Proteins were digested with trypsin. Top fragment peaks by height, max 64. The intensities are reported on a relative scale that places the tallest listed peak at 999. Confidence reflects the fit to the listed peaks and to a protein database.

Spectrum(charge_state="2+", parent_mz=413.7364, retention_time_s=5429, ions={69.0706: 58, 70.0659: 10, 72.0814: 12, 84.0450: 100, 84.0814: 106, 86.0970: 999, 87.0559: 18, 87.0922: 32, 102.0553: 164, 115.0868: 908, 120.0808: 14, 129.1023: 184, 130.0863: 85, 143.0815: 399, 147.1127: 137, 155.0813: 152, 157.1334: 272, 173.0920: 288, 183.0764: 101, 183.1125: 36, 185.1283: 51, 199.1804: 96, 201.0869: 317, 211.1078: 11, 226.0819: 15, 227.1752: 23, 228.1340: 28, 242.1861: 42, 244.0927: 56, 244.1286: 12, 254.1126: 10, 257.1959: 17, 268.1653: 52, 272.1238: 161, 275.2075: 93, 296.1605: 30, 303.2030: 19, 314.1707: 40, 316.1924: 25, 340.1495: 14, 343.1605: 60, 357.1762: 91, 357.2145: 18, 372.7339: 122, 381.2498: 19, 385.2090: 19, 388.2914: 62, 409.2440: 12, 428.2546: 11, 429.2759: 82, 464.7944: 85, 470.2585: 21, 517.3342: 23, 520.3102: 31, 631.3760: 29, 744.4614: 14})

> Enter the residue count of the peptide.
Residue count: 8.

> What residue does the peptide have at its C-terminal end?
It is lysine (K).

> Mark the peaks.
147.1127 y1; 303.2030 y3; 211.1078 b2; 340.1495 b3; 129.1023 y1-H2O; 130.0863 y1-NH3; 84.0450 a1; 183.1125 a2; 296.1605 internal-EAL-H2O; 314.1707 internal-EAL; 72.0814 imm. V; 84.0814 imm. K-NH3; 86.0970 imm. L/I; 102.0553 imm. E

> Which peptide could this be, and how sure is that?
- (pyro)-QVEALGVK: 95%

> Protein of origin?
Phosphoheptose isomerase (gmhA, O25528, Helicobacter pylori), residues 103 to 110.